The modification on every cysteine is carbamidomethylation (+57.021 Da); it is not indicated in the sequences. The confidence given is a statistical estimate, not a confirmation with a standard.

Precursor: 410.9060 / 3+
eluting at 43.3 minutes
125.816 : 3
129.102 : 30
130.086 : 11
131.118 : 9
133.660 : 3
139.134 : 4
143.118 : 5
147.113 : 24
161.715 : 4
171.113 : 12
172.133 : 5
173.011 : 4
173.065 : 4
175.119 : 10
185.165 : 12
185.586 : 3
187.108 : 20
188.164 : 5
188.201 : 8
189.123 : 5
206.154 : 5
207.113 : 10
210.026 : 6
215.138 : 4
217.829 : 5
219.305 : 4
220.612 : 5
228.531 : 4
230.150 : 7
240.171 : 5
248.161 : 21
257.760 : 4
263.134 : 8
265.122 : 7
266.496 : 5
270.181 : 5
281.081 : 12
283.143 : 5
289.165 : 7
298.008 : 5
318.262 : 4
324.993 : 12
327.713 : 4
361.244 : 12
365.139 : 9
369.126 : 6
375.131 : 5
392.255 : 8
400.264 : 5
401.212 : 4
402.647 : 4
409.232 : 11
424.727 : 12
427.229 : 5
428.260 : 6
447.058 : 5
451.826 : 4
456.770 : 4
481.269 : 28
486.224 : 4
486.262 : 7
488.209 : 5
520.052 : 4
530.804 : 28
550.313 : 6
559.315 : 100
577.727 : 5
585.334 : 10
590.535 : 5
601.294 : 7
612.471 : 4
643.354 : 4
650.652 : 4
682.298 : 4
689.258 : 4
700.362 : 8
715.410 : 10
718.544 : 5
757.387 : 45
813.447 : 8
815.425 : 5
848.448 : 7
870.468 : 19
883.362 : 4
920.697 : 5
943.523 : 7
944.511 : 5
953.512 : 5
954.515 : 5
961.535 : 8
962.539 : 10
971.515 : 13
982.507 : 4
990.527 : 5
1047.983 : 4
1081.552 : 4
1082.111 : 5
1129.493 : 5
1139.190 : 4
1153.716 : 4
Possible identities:
1. LGVISREDITK (50%)
2. IGVISREDITK (50%)
Neutral mass: 1229.696 Da
Matched peaks (first sequence):
y1 147.11
y2 248.16
y3 361.24
y7 848.45
y7^2 424.73
y8 961.54
y8^2 481.27
y9^2 530.80
y10^2 559.32
b2 171.11
b3 270.18
b8 870.47
y1-18 129.10
y1-17 130.09
y2-18 230.15
y8-18 943.52
y8-17 944.51
y10-18^2 550.31
b8-17^2 427.23
a2 143.12
int SRED 488.21

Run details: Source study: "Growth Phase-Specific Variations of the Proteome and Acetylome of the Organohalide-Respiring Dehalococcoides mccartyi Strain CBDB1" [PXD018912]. The specimen is from Dehalococcoides mccartyi CBDB1. The study examines how the proteome and the lysine acetylome of the organohalide-respiring bacterium Dehalococcoides mccartyi strain CBDB1 change across growth phases when it grows on 1,2,3-trichlorobenzene. Triplicate cultures were harvested in exponential and stationary phase. A second experiment also covered the inoculum and a control culture without electron acceptor, alongside transcript quantification of reductive dehalogenase genes. Protein digestion was performed with trypsin.